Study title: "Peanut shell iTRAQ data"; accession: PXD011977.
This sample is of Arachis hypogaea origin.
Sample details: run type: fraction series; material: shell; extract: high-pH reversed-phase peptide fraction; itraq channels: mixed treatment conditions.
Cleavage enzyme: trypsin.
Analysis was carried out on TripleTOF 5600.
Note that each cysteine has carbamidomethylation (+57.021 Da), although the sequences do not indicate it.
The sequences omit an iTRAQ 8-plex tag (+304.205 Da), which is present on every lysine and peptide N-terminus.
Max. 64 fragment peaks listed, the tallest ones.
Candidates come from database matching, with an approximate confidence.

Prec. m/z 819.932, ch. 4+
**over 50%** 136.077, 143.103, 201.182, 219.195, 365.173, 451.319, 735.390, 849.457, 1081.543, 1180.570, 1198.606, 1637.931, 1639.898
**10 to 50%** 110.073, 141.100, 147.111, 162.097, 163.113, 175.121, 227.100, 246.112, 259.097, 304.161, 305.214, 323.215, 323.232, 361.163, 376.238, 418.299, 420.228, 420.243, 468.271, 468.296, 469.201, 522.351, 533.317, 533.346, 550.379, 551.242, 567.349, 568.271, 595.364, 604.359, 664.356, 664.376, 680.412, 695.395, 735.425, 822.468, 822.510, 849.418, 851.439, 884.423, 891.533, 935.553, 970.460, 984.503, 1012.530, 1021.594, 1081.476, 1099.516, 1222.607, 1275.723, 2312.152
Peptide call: DLMANYSVPENQVSEVSSSLGSQVK (fairly high)
Elemental formula: C126[13C]14H230N36[15N]2O49S
Matched intensity: 30%
Backbone bonds with an ion: 10 of 24
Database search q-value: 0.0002
Ions assigned:
136.077  imm Y
305.214  tag ion
420.243  b1+
451.319  y1+
468.296  y6++
469.201  int(PENQ)
533.317  b2+
550.379  y2+
568.271  int(PENQV)
664.356  b3+
735.390  b4+
822.510  y5+
849.457  b5+
1081.543  b7-H2O+
1198.606  b8+